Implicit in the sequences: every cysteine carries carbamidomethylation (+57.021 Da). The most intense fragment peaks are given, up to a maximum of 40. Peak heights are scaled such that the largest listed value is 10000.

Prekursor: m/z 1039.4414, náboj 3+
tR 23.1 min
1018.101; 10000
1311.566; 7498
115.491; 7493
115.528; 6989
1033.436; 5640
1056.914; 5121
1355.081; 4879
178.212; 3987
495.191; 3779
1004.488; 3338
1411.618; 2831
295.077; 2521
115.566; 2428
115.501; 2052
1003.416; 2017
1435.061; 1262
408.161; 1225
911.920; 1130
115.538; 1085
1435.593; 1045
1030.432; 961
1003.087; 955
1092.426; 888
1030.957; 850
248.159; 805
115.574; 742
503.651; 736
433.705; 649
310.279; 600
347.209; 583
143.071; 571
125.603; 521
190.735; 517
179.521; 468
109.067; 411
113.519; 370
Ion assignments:
- 248.159: y2
- 295.077: b2
- 408.161: b3
- 495.191: b4
- 911.920: y18^2
- 1004.488: y10
- 1018.101: precursor-CH4SO^3
- 1033.436: precursor-H2O^3
- 1056.914: b20^2
- 1092.426: b10
- 1311.566: y26^2
- 1355.081: y27^2
- 1411.618: y28^2
- 1435.061: b28^2
Assignment: M[Oxidation]M[Oxidation]LSPDQAADSDHPSSAHSDPESLGGTDTK
Conf.: weak
Measured neutral mass: 3115.302 Da

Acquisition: Sample conditions: run type: standard; material: synthetic tryptic peptide pool. MS/MS on Orbitrap Fusion ETD, fragmentation by HCD. Source: synthetic peptides.